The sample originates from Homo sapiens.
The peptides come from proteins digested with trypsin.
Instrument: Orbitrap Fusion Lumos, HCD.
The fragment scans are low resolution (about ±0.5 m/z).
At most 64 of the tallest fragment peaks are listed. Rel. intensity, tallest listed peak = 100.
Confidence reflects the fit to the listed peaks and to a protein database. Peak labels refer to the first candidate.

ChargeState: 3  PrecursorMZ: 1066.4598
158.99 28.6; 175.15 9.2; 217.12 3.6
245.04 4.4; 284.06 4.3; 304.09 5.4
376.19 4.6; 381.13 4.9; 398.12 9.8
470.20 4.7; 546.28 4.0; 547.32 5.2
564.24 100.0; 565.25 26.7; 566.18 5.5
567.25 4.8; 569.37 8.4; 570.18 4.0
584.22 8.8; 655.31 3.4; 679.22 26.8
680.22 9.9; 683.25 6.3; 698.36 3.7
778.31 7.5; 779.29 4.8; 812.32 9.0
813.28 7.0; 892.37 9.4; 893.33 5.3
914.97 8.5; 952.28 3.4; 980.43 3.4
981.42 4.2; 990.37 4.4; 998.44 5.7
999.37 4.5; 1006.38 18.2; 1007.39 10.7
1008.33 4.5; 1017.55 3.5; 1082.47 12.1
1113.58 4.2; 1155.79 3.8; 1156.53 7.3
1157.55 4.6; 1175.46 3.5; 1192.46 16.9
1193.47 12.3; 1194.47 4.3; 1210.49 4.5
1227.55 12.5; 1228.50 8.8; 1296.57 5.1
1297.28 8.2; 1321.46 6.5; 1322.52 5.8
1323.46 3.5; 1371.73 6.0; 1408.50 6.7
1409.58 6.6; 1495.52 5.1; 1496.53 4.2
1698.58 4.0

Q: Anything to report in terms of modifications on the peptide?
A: The answer is no.

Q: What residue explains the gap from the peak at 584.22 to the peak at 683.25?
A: The observed gap, 99.03, agrees with the residue mass of valine (V), 99.07.

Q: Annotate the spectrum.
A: y4 = 564.24; imm(W) = 158.99; y5 = 679.22; y4 isotope = 565.25; y8 = 1006.38; y9 = 1192.46; b11 = 1227.55; b9-NH3 = 1082.47; y8 isotope = 1007.39; y5 isotope = 680.22; b3 = 398.12; y7 = 892.37; y1 = 175.15; b7 = 812.32; b5 = 584.22; b11 isotope = 1228.50; y6 = 778.31; b10 = 1156.53; y11 = 1408.50; y11 isotope = 1409.58; y10 = 1321.46; b6 = 683.25; y10 isotope = 1322.52; b8 = 998.44; y2 = 304.09; y7 isotope = 893.33; y12 = 1495.52; b3-NH3 = 381.13; y6 isotope = 779.29; b10 isotope = 1157.55; b8 isotope = 999.37; y12 isotope = 1496.53; b8-NH3 = 981.42; y4-H2O = 546.28; y9-NH3 = 1175.46; b8-H2O = 980.43; a6 = 655.31

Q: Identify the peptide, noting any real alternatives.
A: {"NPWGEVEWTGAWSDSSSEWNNVDPYER": "99%"}

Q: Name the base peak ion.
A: Peak at m/z 564.24, assigned y4: the last 4 residues (PYER), charge 1+.

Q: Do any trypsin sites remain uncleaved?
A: No site was missed.

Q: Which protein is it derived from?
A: Calpain-1 catalytic subunit (CAPN1, P07384), residues 296 to 322.

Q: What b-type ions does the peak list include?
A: b3, b5, b6, b7, b8, b10 and b11.